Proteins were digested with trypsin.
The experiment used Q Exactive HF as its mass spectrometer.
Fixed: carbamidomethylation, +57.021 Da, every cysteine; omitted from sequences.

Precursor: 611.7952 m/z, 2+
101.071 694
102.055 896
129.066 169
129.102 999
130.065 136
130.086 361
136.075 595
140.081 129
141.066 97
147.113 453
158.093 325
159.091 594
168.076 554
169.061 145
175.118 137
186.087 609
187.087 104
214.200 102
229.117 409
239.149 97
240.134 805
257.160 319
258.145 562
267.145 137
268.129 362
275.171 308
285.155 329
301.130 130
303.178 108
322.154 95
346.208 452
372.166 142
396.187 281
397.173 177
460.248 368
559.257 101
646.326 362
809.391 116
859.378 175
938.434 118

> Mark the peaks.
147.113 = y1 | 275.171 = y2 | 346.208 = y3 | 460.248 = y4 | 646.326 = y5 | 809.391 = y6 | 938.434 = y7 | 186.087 = b2 | 285.155 = b3 | 129.102 = y1-H2O | 130.086 = y1-NH3 | 258.145 = y2-NH3 | 168.076 = b2-H2O | 169.061 = b2-NH3 | 267.145 = b3-H2O | 268.129 = b3-NH3 | 396.187 = b4-H2O | 397.173 = b4-NH3 | 859.378 = b7-H2O | 101.071 = a1 | 158.093 = a2 | 257.160 = a3 | 229.117 = VE internal | 301.130 = WN internal | 372.166 = WNA internal | 102.055 = E immonium | 136.075 = Y immonium | 159.091 = W immonium

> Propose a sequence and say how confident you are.
QGVEYWNAQK (confidence 99%)

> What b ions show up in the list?
b2 and b3.